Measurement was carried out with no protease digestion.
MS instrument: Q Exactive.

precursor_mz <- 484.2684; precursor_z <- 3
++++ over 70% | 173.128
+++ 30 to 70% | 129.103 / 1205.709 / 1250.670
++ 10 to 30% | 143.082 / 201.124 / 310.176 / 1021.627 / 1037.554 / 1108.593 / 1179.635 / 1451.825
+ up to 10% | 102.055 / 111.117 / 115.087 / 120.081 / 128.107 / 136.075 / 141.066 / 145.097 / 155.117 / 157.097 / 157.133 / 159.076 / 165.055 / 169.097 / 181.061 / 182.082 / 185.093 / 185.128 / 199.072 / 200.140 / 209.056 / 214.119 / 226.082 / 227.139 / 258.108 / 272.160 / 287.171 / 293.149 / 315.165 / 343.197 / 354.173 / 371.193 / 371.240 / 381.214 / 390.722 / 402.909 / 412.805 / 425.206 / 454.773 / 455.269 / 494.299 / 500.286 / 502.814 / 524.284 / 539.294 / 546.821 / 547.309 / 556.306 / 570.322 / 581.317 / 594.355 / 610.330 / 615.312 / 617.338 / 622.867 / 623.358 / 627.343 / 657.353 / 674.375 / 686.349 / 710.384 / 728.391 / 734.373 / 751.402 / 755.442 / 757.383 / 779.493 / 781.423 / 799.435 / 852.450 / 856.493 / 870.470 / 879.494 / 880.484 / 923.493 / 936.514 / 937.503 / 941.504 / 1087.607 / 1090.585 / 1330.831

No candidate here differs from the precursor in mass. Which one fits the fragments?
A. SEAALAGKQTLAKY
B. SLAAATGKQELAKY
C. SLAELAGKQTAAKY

SLAAATGKQELAKY (B).

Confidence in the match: 99%
Explained peaks: 102.055 imm. E, 115.087 int(AA-CO), 136.075 imm. Y, 141.066 int(TG-H2O), 143.082 int(AA), 157.133 int(LA-CO), 159.076 int(TG), 173.128 a2+, 182.082 y1+, 185.128 int(LA), 200.140 int(AK), 201.124 b2+, 214.119 int(AAA), 258.108 int(QE), 272.160 b3+, 287.171 int(TGK), 293.149 y2-NH3+, 310.176 y2+, 315.165 int(AAAT), 343.197 b4+, 371.193 int(QEL), 381.214 y3+, 494.299 y4+, 581.317 y11-H2O++, 734.373 y6-NH3+, 751.402 y6+, 879.494 y7+, 880.484 y7+ isotope, 936.514 y8+, 937.503 y8+ isotope, 1037.554 y9+, 1090.585 y10-H2O+, 1108.593 y10+, 1179.635 y11+, 1250.670 y12+